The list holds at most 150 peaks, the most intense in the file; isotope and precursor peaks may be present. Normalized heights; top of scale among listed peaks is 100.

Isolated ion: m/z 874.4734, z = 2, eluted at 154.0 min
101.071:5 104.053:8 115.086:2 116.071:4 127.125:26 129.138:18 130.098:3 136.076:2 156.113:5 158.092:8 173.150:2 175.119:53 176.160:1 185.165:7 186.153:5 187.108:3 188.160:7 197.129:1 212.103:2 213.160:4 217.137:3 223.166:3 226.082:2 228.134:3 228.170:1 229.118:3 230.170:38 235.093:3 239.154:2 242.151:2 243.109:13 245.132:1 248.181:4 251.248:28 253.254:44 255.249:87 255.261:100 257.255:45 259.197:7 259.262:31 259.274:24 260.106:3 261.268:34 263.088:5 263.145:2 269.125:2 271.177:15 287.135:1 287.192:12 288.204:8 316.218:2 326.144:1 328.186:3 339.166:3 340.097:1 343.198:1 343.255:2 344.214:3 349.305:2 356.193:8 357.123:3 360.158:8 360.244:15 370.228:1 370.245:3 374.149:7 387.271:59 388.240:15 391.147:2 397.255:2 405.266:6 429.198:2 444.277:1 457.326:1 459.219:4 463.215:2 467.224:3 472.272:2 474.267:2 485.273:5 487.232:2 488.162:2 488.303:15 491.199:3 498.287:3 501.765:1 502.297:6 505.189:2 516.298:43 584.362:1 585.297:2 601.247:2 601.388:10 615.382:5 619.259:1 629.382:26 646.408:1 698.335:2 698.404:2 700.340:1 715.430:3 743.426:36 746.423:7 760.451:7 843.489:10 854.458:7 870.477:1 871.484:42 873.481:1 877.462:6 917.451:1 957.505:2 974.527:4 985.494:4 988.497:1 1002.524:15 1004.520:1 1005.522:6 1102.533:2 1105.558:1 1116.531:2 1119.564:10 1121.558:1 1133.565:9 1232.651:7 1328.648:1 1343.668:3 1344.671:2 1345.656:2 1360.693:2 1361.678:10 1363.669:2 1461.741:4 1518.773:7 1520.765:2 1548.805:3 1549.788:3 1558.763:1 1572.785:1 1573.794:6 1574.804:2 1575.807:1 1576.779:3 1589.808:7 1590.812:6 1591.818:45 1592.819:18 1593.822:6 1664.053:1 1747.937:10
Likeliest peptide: (+229.16)-GTQLNQMMIDVLR (confidence 99%)
PTMs: a TMT 6/10/11-plex tag on the N-terminus; Formula: C71[13C]4H131N20[15N]O22S2; Monoisotopic mass: 1746.9324 Da; Mass error: -0.1 ppm; Explained intensity: 48%; Cleavages seen: 12 of 12; Order not shown by the fragments: none
Ion assignments: 101.071 imm(Q) | 104.053 imm(M) | 127.125 reporter ion | 129.138 reporter ion | 158.092 y1-17 | 175.119 y1 | 230.170 intact tag | 259.197 a1 | 271.177 y2-17 | 287.192 b1 | 288.204 y2 | 328.186 internal-IDV | 343.198 internal-TQL | 356.193 internal-QLN | 360.158 internal-MID | 360.244 a2 | 370.228 b2-18 | 370.245 y3-17 | 374.149 internal-NQM | 387.271 y3 | 388.240 b2 | 391.147 internal-QMM | 485.273 y4-17 | 487.232 internal-LNQM | 488.303 a3 | 491.199 internal-MMID | 498.287 b3-18 | 502.297 y4 | 505.189 internal-NQMM | 516.298 b3 | 601.388 a4 | 615.382 y5 | 629.382 b4 | 715.430 a5 | 743.426 b5 | 746.423 y6 | 843.489 a6 | 854.458 b6-17 | 871.484 b6 | 877.462 y7 | 974.527 a7 | 985.494 b7-17 | 988.497 y8-17 | 1002.524 b7 | 1005.522 y8 | 1102.533 y9-17 | 1116.531 b8-17 | 1119.564 y9 | 1133.565 b8 | 1232.651 y10 | 1343.668 b10-18 | 1344.671 b10-18 13C | 1361.678 b10 | 1747.937 precursor

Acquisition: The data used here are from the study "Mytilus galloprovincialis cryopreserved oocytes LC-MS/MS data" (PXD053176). Taxonomy: Mytilus galloprovincialis. Sample details: material: oocytes; multiplexed conditions: seawater control, DMSO 1.5 M, ethylene glycol 1.5 M, each cryoprotectant with flash freezing or monitored slow freezing; fraction: 7. Enzymatic digestion was performed using trypsin. Recorded on LTQ Orbitrap Elite.